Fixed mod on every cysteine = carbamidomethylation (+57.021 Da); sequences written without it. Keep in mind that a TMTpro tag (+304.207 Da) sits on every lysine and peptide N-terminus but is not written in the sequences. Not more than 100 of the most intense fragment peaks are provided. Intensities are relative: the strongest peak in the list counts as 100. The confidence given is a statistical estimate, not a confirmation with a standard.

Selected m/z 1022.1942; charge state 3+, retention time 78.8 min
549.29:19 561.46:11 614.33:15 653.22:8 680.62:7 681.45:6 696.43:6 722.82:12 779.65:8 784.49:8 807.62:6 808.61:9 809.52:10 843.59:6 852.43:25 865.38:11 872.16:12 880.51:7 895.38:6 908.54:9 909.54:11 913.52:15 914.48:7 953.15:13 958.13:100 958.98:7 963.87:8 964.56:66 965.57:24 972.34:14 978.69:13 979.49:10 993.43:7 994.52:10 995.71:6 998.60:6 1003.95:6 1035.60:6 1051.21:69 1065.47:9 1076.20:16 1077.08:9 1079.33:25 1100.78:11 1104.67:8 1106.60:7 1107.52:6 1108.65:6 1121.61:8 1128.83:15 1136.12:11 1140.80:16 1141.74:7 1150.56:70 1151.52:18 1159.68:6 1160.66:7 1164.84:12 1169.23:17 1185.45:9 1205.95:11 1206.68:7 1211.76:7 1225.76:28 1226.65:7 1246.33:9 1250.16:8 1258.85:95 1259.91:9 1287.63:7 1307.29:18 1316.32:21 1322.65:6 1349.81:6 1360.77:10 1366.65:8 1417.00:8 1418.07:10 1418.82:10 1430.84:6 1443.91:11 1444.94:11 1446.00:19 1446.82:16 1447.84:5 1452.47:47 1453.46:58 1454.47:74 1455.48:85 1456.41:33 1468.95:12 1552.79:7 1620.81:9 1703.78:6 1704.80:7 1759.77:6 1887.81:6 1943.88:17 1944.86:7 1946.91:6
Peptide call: EDFLVGRPPELGQGDADVAGYLQSAR 99%
Elemental formula: C128[13C]7H211N35[15N]2O44
Calculated monoisotopic mass: 3063.5586 Da
Precursor error: +0.7 ppm
Matched intensity: 47%
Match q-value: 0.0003
Source protein: L-fucose kinase (FCSK, Q8N0W3)
Residues: 279-304
Protein's organism: Homo sapiens
Explained peaks: 549.29 = b2 | 561.46 = b7^2 | 696.43 = b3 | 722.82 = b10^2 | 779.65 = b11^2 | 809.52 = b4 | 865.38 = y8 | 872.16 = b13^2 | 880.51 = a5 | 908.54 = b5 | 958.13 = b15^2 | 964.56 = y9 | 972.34 = y19^2 | 993.43 = b16^2 | 1051.21 = b17^2 | 1079.33 = y21^2 or y10 | 1100.78 = b18^2 | 1104.67 = b7-17 | 1121.61 = b7 | 1128.83 = y22^2 | 1136.12 = b19^2 | 1150.56 = y11 | 1151.52 = y11 isotope | 1164.84 = b20^2 | 1185.45 = y23^2 | 1246.33 = b21^2 | 1258.85 = y24^2 | 1307.29 = y25-18^2 | 1316.32 = y25^2 | 1322.65 = y13 | 1366.65 = b23^2 | 1444.94 = b10 | 1446.00 = b25^2 | 1620.81 = y16 | 1943.88 = y19 | 1944.86 = y19 isotope

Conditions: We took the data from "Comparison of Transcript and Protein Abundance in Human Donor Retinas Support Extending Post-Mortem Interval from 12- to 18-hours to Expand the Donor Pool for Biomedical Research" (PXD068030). The origin of the sample is Homo sapiens. Experimental condition: material: retina (macular punch inferior to fovea); mixed in multiplex: post-mortem interval 12 h and 18 h, 7 donors; fraction: high pH fraction 23% acetonitrile. Protease for the digest: trypsin. Mass spectrometer Orbitrap Eclipse, fragmentation CID. Fragment tolerance: 0.5 m/z.